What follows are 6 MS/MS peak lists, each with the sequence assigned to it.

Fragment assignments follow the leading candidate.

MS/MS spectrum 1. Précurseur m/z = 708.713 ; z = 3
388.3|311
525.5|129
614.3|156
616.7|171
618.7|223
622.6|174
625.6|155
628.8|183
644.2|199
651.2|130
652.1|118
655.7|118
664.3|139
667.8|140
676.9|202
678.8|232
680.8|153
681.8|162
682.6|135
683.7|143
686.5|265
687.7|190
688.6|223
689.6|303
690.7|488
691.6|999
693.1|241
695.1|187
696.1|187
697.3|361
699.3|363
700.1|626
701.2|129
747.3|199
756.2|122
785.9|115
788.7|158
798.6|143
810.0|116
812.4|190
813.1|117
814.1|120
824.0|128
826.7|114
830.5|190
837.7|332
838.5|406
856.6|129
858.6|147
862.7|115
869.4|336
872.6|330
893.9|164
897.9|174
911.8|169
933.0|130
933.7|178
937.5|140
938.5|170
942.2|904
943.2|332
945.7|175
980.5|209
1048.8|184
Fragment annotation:
m/z 388.3: y4+
m/z 614.3: y6+
m/z 667.8: y12++
m/z 691.6: b14++
m/z 788.7: y15++
m/z 812.4: b16++ or y8-H2O+
m/z 830.5: y8+
m/z 869.4: b17++
m/z 933.0: b19++ or y18-H2O++
m/z 942.2: y18++
Plausible peptides: {"AGLPPLGAIEEMDSEIIGALK": 0.90}
Elemental formula: C94H158N22O31S
Share of listed intensity explained: 24%
Measured neutral mass: 2123.117 Da

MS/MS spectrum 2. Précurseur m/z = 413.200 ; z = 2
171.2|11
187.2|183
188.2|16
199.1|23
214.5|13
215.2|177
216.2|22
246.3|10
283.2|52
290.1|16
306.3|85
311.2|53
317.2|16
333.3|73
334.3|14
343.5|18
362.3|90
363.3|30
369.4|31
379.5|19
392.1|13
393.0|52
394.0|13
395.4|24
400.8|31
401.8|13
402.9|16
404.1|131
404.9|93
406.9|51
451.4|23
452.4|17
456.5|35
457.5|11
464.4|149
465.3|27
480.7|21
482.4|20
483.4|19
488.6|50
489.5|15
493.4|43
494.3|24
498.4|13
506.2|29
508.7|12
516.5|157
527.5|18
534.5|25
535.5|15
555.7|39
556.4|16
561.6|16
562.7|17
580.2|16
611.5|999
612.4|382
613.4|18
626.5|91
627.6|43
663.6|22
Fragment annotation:
m/z 187.2: a2+
m/z 215.2: b2+
m/z 306.3: y5++
m/z 333.3: y3+
m/z 362.3: b3+
m/z 363.3: b3+ M+1
m/z 404.1: parent-H2O++
m/z 464.4: y4+
m/z 493.4: b4+
m/z 611.5: y5+
m/z 612.4: y5+ M+1
Plausible peptides: {"DVFMSAR": 0.90}
Elemental formula: C35H56N10O11S
Share of listed intensity explained: 62%
Measured neutral mass: 824.385 Da

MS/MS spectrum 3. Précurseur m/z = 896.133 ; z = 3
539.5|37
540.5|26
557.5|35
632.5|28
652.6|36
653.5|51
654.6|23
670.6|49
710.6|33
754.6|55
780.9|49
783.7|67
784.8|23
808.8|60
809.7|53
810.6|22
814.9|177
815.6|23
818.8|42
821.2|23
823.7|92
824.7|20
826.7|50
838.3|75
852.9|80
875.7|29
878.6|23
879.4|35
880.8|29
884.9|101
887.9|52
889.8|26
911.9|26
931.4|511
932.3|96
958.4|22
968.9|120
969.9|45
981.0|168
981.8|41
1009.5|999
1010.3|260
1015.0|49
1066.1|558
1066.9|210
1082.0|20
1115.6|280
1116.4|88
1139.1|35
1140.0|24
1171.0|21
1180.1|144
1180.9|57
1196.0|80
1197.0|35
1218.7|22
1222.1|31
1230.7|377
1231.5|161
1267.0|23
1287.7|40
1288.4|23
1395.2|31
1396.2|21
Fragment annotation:
m/z 931.4: y16++
m/z 1009.5: y18++
m/z 1180.1: y21++
Plausible peptides: {"INTEVLGVSVDSVFSHLAWVQTER": 0.90}
Elemental formula: C120H188N32O38
Share of listed intensity explained: 27%
Measured neutral mass: 2685.377 Da

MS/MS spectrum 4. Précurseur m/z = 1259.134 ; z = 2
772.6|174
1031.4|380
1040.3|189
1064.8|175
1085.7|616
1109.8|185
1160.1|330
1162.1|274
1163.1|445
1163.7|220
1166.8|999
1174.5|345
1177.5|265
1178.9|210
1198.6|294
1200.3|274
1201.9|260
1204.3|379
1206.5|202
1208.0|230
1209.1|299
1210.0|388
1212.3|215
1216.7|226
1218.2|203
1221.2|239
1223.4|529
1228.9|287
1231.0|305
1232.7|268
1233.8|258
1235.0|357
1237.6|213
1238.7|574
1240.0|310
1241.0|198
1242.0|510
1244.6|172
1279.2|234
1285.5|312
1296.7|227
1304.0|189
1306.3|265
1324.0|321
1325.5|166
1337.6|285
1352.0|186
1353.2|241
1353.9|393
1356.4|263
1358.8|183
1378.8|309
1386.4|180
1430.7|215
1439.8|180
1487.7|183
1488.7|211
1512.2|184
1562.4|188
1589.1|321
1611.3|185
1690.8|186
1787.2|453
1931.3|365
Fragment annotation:
m/z 1109.8: y22++
m/z 1166.8: y11+
m/z 1201.9: y24++
m/z 1235.0: b13-H2O+
m/z 1352.0: b14+
m/z 1378.8: y13+
m/z 1589.1: y15+
m/z 1787.2: y17+
m/z 1931.3: y19+
Plausible peptides: {"DAISSLGSPTPILVSEGANTM[Oxidation]DIGR": 0.85}
Elemental formula: C105H177N29O40S
Share of listed intensity explained: 19%
Source protein: 2-hydroxyacyl-CoA lyase (SELMODRAFT_178690, D8SCU7)
Position in protein: 376-400
Measured neutral mass: 2516.253 Da

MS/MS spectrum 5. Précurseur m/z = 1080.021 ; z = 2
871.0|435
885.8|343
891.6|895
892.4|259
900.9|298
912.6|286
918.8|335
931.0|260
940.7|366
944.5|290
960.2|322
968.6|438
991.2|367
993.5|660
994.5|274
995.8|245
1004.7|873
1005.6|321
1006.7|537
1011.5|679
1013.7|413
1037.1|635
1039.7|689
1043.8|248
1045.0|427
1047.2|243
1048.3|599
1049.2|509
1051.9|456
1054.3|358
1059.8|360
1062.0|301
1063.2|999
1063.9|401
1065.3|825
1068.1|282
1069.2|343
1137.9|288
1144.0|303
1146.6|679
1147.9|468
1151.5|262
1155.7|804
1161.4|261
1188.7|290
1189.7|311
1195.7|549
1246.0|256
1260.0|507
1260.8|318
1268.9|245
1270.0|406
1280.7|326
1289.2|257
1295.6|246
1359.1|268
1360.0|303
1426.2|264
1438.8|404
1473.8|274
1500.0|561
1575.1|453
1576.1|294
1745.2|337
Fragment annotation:
m/z 891.6: y7+
m/z 892.4: y7+ M+1
m/z 900.9: b10+
m/z 995.8: b11-H2O+
m/z 1004.7: y8+
m/z 1005.6: y8+ M+1
m/z 1013.7: b11+
m/z 1137.9: b13-H2O+
m/z 1146.6: y10+
m/z 1155.7: b13+
m/z 1260.0: y11+
m/z 1268.9: b14+
m/z 1359.1: y12+
m/z 1575.1: y14+
m/z 1576.1: y14+ M+1
m/z 1745.2: y16+
Plausible peptides: {"SGAAQGLSEVLAALGM[Oxidation]DYFDK": 0.90}
Elemental formula: C94H147N23O33S
Share of listed intensity explained: 27%
Source protein: TOG domain-containing protein (SELMODRAFT_162851, D8TC20)
Position in protein: 1586-1606
Measured neutral mass: 2158.027 Da

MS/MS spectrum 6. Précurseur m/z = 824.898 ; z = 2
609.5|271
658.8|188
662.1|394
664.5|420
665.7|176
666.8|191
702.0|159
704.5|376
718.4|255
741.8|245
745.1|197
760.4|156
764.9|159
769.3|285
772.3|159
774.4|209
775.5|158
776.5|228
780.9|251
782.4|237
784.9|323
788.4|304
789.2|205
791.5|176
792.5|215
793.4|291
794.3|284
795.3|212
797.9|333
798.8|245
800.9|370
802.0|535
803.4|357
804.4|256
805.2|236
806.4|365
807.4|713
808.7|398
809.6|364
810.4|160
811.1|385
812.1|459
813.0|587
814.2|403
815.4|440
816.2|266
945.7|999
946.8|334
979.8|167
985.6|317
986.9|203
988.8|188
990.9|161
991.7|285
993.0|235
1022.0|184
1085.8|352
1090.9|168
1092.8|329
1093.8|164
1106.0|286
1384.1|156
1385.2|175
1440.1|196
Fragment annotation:
m/z 664.5: y5+
m/z 665.7: y5+ M+1
m/z 704.5: b6+
m/z 945.7: y8+
m/z 946.8: y8+ M+1
m/z 985.6: b9+
m/z 1092.8: y9+
m/z 1093.8: y9+ M+1
Plausible peptides: {"VDVDQM[Oxidation]PAITTEWK": 0.90}
Elemental formula: C72H113N17O25S
Share of listed intensity explained: 17%
Measured neutral mass: 1647.781 Da

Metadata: Sample from Selaginella moellendorffii. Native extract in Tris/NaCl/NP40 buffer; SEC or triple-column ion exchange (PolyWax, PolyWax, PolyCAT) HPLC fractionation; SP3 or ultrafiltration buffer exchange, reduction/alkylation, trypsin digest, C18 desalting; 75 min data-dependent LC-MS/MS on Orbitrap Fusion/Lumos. enzyme=trypsin. The instrument in this experiment was Orbitrap Fusion Lumos. Fragment m/z values are accurate only to about 0.5.